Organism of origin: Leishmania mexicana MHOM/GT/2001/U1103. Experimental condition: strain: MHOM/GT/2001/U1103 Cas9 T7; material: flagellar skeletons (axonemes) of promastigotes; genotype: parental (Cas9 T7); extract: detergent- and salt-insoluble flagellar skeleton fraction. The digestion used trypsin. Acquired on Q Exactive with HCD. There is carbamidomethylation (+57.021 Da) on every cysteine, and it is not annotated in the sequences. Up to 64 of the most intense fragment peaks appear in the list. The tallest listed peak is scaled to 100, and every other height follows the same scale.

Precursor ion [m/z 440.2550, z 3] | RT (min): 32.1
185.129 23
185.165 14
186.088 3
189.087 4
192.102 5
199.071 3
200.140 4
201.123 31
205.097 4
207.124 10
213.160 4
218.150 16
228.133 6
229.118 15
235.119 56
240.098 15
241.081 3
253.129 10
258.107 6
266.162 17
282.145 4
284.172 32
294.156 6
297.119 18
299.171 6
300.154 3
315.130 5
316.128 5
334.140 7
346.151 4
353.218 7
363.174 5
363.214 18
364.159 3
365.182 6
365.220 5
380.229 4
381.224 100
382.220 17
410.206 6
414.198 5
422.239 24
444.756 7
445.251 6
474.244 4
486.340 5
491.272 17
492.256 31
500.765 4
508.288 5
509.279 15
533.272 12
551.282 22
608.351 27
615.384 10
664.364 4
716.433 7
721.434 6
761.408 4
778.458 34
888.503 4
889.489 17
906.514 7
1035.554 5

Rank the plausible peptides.
1) ALVEQGLVQPHK | near certain

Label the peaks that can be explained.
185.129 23 b2+
185.165 14 ?
186.088 3 ?
189.087 4 ?
192.102 5 ?
199.071 3 ?
200.140 4 ?
201.123 31 ?
205.097 4 ?
207.124 10 ?
213.160 4 ?
218.150 16 ?
228.133 6 ?
229.118 15 ?
235.119 56 ?
240.098 15 ?
241.081 3 ?
253.129 10 ?
258.107 6 ?
266.162 17 y2-H2O+
282.145 4 ?
284.172 32 y2+
294.156 6 ?
297.119 18 int EQG-H2O
299.171 6 int QGL
300.154 3 ?
315.130 5 int EQG
316.128 5 ?
334.140 7 ?
346.151 4 ?
353.218 7 ?
363.174 5 int QPH
363.214 18 y3-H2O+
364.159 3 ?
365.182 6 ?
365.220 5 ?
380.229 4 ?
381.224 100 y3+
382.220 17 ?
410.206 6 ?
414.198 5 int VEQG
422.239 24 ?
444.756 7 ?
445.251 6 y8-NH3++
474.244 4 ?
486.340 5 ?
491.272 17 y4-H2O+
492.256 31 y4-NH3+
500.765 4 ?
508.288 5 ?
509.279 15 y4+
533.272 12 ?
551.282 22 ?
608.351 27 y5+
615.384 10 ?
664.364 4 ?
716.433 7 ?
721.434 6 y6+
761.408 4 ?
778.458 34 y7+
888.503 4 ?
889.489 17 y8-NH3+
906.514 7 y8+
1035.554 5 y9+
Probably co-isolated: ESIEGFAK, charge 2, m/z 440.73; its peaks: y2+ at 218.150 | y3+ at 365.220 | y4+ at 422.239 | y5+ at 551.282 | y6+ at 664.364